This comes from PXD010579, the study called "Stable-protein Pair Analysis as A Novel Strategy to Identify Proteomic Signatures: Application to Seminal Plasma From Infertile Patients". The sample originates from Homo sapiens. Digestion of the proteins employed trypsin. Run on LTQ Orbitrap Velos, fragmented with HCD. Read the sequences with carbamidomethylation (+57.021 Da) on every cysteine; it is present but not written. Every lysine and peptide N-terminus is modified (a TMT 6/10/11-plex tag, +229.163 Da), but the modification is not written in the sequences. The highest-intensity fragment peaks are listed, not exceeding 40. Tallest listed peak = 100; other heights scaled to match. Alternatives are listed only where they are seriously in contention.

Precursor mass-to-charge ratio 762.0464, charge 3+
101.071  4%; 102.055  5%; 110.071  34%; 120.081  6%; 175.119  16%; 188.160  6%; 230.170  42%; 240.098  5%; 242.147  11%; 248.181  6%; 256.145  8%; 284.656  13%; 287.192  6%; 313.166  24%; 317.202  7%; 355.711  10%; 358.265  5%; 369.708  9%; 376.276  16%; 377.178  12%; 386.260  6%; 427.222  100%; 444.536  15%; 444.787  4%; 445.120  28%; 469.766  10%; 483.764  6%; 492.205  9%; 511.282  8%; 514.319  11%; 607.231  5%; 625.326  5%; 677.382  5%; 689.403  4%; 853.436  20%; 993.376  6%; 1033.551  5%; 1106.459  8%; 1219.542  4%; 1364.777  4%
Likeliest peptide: GSHGGLDIVIIEQEDDSDR
ID confidence: 99%
Chemical formula: C92[13C]4H155N26[15N]O37 | Precursor mass error: -0.4 ppm | Bonds covered: 14 of 18 | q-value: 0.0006 | Precursor neutral mass: 2283.117 Da | Cleavage: one end was not made by the enzyme | Order not fixed by the main ion series: S2-H3, E12-E14, S17-D18
Peak identities: 101.071 [immonium Q] | 102.055 [immonium E] | 110.071 [immonium H] | 175.119 [y1] | 230.170 [intact tag] | 256.145 [b3^2] | 284.656 [b4^2] | 287.192 [b1] | 313.166 [b5^2] | 369.708 [b6^2] | 377.178 [y3] | 427.222 [b7^2] | 483.764 [b8^2] | 492.205 [y4] | 511.282 [b3] | 607.231 [y5] | 625.326 [b5] | 853.436 [b7] | 993.376 [y8] | 1106.459 [y9] | 1219.542 [y10]